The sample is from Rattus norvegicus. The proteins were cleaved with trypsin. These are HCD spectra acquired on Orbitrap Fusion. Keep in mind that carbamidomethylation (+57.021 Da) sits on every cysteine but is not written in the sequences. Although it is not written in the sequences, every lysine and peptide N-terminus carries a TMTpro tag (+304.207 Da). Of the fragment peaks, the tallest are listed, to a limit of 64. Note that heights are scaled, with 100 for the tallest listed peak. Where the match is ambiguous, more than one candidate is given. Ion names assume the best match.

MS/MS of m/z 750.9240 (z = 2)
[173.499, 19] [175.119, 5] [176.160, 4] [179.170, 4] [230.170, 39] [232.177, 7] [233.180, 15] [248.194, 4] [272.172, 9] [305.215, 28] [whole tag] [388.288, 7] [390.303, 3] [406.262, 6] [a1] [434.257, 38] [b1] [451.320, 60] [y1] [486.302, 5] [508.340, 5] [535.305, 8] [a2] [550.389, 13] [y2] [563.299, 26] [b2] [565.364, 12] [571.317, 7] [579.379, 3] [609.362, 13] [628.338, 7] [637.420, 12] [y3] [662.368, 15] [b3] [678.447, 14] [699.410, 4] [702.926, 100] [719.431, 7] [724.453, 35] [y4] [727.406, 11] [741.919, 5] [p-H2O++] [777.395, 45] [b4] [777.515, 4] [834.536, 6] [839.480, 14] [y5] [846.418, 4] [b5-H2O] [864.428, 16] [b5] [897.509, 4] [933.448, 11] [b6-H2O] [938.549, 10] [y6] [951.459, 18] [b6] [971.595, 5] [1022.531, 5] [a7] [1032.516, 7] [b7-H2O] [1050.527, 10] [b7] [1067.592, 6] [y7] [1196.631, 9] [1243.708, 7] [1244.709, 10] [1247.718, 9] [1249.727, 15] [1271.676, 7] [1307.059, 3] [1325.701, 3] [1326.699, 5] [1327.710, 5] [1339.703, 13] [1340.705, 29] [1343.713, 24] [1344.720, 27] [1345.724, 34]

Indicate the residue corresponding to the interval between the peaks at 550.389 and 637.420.
gap=87.031; residue=serine (S); residue mass=87.032

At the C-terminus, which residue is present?
The residue is lysine (K).

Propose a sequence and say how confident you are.
EEVDSSVK (99%)